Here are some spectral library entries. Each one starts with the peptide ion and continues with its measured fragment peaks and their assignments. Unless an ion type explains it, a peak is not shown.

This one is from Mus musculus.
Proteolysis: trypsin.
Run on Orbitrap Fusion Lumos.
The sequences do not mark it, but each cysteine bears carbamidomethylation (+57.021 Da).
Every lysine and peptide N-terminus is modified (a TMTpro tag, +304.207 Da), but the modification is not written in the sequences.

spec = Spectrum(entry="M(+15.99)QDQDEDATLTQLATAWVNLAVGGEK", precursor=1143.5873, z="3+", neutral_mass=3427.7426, peak_list=[
    (159.091, 16, "imm. W"),
    (187.143, 7, "int TL-CO"),
    (197.128, 8, "int TL-H2O"),
    (212.102, 7, "int TQ-H2O"),
    (215.139, 6, "int TL"),
    (228.134, 10, "int NL"),
    (230.113, 13, "int TQ"),
    (242.149, 6, "int QL"),
    (244.092, 7, "int QD"),
    (245.076, 10, "int DE"),
    (258.123, 9, "int AW"),
    (305.214, 25, "tag ion"),
    (325.186, 7, "int LTQ-H2O"),
    (343.197, 14, "int LTQ"),
    (360.103, 6, "int DED"),
    (400.197, 7, "int WVN"),
    (451.319, 56, "y1"),
    (452.249, 23, "b1"),
    (580.307, 16, "b2"),
    (580.362, 14, "y2"),
    (631.336, 13, "b3-CH4SO"),
    (637.383, 27, "y3"),
    (694.405, 100, "y4"),
    (695.334, 30, "b3"),
    (793.473, 44, "y5"),
    (823.393, 29, "b4"),
    (864.510, 34, "y6"),
    (874.420, 15, "b5-CH4SO"),
    (938.420, 41, "b5"),
    (977.595, 11, "y7"),
    (1067.461, 40, "b6"),
    (1091.635, 21, "y8"),
    (1118.489, 28, "b7-CH4SO"),
    (1182.489, 61, "b7"),
    (1189.526, 17, "b8-CH4SO"),
    (1190.706, 8, "y9"),
    (1253.527, 58, "b8"),
    (1290.573, 12, "b9-CH4SO"),
    (1336.562, 73, "b9-H2O"),
    (1354.573, 53, "b9"),
    (1376.785, 13, "y10"),
    (1449.646, 14, "b10-H2O"),
    (1467.655, 19, "b10"),
    (1550.697, 14, "b11-H2O"),
    (1568.709, 21, "b11"),
    (1809.847, 16, "b13")
])
Posterior probability: 99%

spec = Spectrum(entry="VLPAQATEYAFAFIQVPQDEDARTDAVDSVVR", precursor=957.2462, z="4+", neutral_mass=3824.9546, peak_list=[
    (120.081, 24, "imm. F"),
    (136.076, 14, "imm. Y"),
    (158.092, 4, "y1-NH3"),
    (175.119, 17, "y1"),
    (191.118, 7, "int AF-CO"),
    (207.112, 4, "int YA-CO"),
    (219.113, 11, "int AF"),
    (226.118, 5, "int PQ"),
    (235.108, 4, "int YA"),
    (242.150, 7, "int IQ"),
    (290.150, 4, "int AFA"),
    (297.156, 20, "int PAQ"),
    (305.214, 8, "tag ion"),
    (341.146, 4, "int PQD"),
    (376.288, 6, "a1"),
    (389.218, 5, "int FIQ"),
    (404.283, 38, "b1"),
    (444.220, 4, "int DART"),
    (460.288, 32, "y4"),
    (517.367, 100, "b2"),
    (614.420, 18, "b3"),
    (657.460, 4, "a4"),
    (685.457, 41, "b4"),
    (745.420, 20, "y7"),
    (813.515, 44, "b5"),
    (884.552, 31, "b6"),
    (961.494, 8, "y9"),
    (967.590, 26, "b7-H2O"),
    (985.602, 8, "b7"),
    (1057.028, 5, "y19²⁺"),
    (1096.632, 20, "b8-H2O"),
    (1114.642, 5, "b8"),
    (1188.634, 20, "y11"),
    (1432.703, 8, "y13"),
    (1755.812, 4, "y16-NH3"),
    (1772.842, 11, "y16"),
    (2260.124, 6, "y20"),
    (2331.155, 5, "y21")
])
Posterior probability: 99%

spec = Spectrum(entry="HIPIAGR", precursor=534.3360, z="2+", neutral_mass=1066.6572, peak_list=[
    (110.071, 100, "imm. H"),
    (158.092, 26, "y1-NH3"),
    (175.119, 76, "y1"),
    (282.181, 12, "int PIA"),
    (286.152, 21, "y3-NH3"),
    (303.177, 7, "y3"),
    (305.215, 67, "tag ion"),
    (414.279, 12, "a1"),
    (442.274, 45, "b1"),
    (496.289, 24, "y5-NH3"),
    (513.315, 47, "y5"),
    (527.363, 9, "a2"),
    (555.359, 29, "b2"),
    (609.374, 6, "y6-NH3"),
    (626.400, 13, "y6")
])
Posterior probability: 85%

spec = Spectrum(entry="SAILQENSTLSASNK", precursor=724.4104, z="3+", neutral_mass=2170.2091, peak_list=[
    (215.139, 4, "int TL"),
    (240.097, 4, "int QE-H2O"),
    (242.149, 9, "int LQ"),
    (258.108, 10, "int QE"),
    (305.214, 29, "tag ion"),
    (371.192, 3, "int LQE"),
    (392.246, 11, "b1"),
    (435.288, 3, "a2"),
    (451.320, 39, "y1"),
    (463.283, 34, "b2"),
    (548.373, 19, "a3"),
    (565.362, 14, "y2"),
    (576.367, 100, "b3"),
    (652.395, 24, "y3"),
    (689.451, 55, "b4"),
    (810.463, 22, "y5"),
    (817.509, 28, "b5"),
    (923.547, 5, "y6"),
    (946.552, 17, "b6"),
    (1060.599, 6, "b7")
])
Posterior probability: 99%

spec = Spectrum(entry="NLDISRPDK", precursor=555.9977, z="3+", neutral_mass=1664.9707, peak_list=[
    (305.214, 40, "tag ion"),
    (419.257, 29, "b1"),
    (451.320, 65, "y1"),
    (502.296, 10, "b6²⁺"),
    (532.341, 15, "b2"),
    (566.346, 17, "y2"),
    (647.368, 100, "b3"),
    (663.399, 41, "y3"),
    (760.451, 11, "b4"),
    (986.556, 11, "b6-NH3"),
    (1019.616, 42, "y6"),
    (1215.664, 28, "b8"),
    (1665.976, 26, "precursor")
])
Posterior probability: 99%